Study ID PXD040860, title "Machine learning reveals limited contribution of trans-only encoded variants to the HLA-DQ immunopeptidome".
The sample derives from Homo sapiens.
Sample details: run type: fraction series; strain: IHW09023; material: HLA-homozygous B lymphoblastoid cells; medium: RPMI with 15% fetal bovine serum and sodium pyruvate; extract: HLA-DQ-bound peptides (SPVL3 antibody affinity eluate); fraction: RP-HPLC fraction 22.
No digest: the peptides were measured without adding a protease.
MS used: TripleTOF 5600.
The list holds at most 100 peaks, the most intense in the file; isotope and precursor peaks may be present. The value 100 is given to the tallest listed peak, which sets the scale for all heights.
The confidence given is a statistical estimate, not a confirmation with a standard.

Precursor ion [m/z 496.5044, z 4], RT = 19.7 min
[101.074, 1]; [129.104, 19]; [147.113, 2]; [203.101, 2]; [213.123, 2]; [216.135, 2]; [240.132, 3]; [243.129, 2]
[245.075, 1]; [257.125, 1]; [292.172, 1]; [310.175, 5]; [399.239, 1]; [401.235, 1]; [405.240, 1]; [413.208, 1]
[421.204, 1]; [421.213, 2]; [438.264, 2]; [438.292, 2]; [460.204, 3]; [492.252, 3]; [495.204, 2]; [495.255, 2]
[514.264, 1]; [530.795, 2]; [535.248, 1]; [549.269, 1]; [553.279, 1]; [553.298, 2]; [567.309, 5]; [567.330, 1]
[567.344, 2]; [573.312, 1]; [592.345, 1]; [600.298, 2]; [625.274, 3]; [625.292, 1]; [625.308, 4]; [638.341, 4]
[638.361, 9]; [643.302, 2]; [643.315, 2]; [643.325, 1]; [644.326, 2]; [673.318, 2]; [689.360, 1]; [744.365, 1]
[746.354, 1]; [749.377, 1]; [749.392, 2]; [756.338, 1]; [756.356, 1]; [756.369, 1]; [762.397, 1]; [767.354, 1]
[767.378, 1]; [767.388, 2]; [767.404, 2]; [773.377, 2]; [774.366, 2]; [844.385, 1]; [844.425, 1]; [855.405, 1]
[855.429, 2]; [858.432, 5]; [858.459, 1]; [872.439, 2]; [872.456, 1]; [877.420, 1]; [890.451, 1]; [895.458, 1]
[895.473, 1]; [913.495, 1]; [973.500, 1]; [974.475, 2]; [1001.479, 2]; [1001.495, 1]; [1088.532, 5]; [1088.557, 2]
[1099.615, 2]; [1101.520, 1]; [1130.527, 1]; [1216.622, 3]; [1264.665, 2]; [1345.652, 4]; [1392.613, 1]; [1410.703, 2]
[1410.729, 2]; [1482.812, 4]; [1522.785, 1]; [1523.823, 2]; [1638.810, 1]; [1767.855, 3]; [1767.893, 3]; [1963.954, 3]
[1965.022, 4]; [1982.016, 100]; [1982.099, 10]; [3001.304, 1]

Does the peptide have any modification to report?
Nope.

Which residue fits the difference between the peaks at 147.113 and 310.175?
The gap comes to 163.062. The residue that fits is tyrosine (Y), residue mass 163.063.

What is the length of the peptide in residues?
Number of residues: 16.

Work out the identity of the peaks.
129.104 y1-H2O+, 147.113 y1+, 216.135 b2+, 310.175 y2+, 399.239 internal IER, 421.204 internal EKY, 421.213 b7-NH3++, 438.264 y3+, 460.204 b4+, 492.252 prec-NH3++++, 514.264 internal DIER, 567.309 y4+, 600.298 b10-NH3++, 638.341 y5+, 673.318 b11++, 749.377 y6-H2O+, 762.397 y12++, 767.388 y6+, 773.377 b13++, 858.432 b7+, 877.420 y7-H2O+, 895.458 y7+, 1088.532 b9+, 1216.622 b10+, 1264.665 y10-NH3+, 1345.652 b11+, 1410.703 y11+, 1523.823 y12+, 1638.810 y13+, 1767.855 y14+

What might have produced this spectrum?
  SKEDIERMVQEAEKYK - 0.99

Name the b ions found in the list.
b2, b4, b7, b9, b10, b11 and b13.

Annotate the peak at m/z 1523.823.
It is y12+ at m/z 1523.823: the last 12 residues (IERMVQEAEKYK), charge 1+.

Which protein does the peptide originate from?
Heat shock cognate 71 kDa protein (HSPA8, P11142), residues 511 to 526.

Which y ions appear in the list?
y1, y2, y3, y4, y5, y6, y7, y11, y12, y13 and y14.